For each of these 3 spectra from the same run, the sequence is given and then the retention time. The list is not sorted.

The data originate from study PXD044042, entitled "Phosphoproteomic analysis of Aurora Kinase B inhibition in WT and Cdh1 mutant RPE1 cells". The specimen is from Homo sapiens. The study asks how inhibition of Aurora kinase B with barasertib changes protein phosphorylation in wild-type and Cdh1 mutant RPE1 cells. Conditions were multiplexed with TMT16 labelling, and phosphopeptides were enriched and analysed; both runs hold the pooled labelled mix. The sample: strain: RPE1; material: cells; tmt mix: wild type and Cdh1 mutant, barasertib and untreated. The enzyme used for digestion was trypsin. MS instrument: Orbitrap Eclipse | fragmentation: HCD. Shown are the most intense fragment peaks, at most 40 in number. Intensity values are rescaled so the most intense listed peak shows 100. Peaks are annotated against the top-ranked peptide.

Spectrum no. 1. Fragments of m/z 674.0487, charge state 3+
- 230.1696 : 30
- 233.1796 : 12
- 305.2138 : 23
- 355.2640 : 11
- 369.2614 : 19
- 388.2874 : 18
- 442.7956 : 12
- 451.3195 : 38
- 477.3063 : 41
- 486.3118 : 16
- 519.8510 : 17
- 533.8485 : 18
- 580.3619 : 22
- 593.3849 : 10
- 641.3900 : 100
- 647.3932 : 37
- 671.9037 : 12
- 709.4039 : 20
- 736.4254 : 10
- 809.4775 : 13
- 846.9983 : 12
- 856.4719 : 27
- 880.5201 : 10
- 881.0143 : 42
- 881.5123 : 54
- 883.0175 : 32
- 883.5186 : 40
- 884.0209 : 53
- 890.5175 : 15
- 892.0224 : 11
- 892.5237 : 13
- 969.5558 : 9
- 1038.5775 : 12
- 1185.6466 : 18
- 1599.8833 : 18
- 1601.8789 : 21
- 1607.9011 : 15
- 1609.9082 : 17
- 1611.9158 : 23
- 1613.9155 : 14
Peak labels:
cleaved tag: 305.2138
b1 2+: 369.2614
b2 2+: 442.7956
y1: 451.3195
b3-H3PO4 2+: 477.3063
b4-H3PO4 2+: 533.8485
y2: 580.3619
prec-H3PO4 3+: 641.3900
b6-H3PO4 2+: 671.9037
y3: 709.4039
b7-H3PO4 2+: 736.4254
y4: 856.4719
y5: 969.5558
y6-H3PO4: 1038.5775
y7-H3PO4: 1185.6466
Top hit: (tmtpro)-K(tmtpro)FS(ph)IFEEK(tmtpro) (prob. 0.99)
RT: 72.3 min

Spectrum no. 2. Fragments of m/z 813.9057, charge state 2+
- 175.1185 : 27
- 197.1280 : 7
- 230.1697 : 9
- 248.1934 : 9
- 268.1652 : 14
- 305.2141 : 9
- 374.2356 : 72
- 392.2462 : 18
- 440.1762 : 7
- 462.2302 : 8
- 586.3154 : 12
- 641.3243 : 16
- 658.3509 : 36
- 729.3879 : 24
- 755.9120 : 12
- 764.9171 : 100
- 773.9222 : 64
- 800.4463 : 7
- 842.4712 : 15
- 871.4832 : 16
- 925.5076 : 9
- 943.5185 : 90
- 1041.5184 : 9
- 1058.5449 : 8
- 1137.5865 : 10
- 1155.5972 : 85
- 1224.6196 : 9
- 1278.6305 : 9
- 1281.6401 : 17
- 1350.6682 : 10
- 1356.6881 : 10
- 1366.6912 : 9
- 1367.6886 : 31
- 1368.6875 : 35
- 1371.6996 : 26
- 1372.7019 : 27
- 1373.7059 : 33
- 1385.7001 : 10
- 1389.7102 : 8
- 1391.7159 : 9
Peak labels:
y1: 175.1185
internal-PV: 197.1280
internal-APV: 268.1652
cleaved tag: 305.2141
y4: 462.2302
b3-H3PO4: 586.3154
y6-NH3: 641.3243
y6: 658.3509
y7: 729.3879
prec-H3PO4 2+: 764.9171
b5-H3PO4: 800.4463
y8: 842.4712
b6-H3PO4: 871.4832
y9-H2O: 925.5076
y9: 943.5185
y10-NH3: 1041.5184
y10: 1058.5449
y11-H2O: 1137.5865
y11: 1155.5972
Top hit: (tmtpro)-S(ph)PDTLAPVASER (prob. 0.99)
RT: 31.0 min

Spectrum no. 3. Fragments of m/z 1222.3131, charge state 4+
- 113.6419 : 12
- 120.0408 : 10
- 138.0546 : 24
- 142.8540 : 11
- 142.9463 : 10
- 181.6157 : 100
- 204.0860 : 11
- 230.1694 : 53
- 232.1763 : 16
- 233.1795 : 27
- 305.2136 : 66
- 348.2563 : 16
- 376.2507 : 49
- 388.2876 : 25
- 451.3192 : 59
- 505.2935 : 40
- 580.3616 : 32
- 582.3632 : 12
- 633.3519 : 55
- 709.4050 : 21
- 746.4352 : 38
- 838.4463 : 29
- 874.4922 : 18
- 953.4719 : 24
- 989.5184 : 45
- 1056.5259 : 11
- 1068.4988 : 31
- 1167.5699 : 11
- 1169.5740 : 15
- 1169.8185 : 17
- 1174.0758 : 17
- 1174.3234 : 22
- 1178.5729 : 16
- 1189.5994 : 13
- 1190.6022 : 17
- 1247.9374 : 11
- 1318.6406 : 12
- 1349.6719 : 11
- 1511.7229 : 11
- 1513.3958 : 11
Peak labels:
cleaved tag: 305.2136
a1: 348.2563
b1: 376.2507
y1: 451.3192
b2: 505.2935
y2: 580.3616
b3: 633.3519
y3: 709.4050
b4: 746.4352
y4: 838.4463
b5: 874.4922
y5: 953.4719
b6: 989.5184
y6: 1068.4988
y7: 1167.5699
b8: 1189.5994
b8 iso1: 1190.6022
b9: 1318.6406
y9-H3PO4: 1349.6719
Top hit: (tmtpro)-AEQLQDAEEEK(tmtpro)DDS(ph)NEEENK(tmtpro)DS(ph)LVDDEEEK(tmtpro) (prob. 0.99)
RT: 55.0 min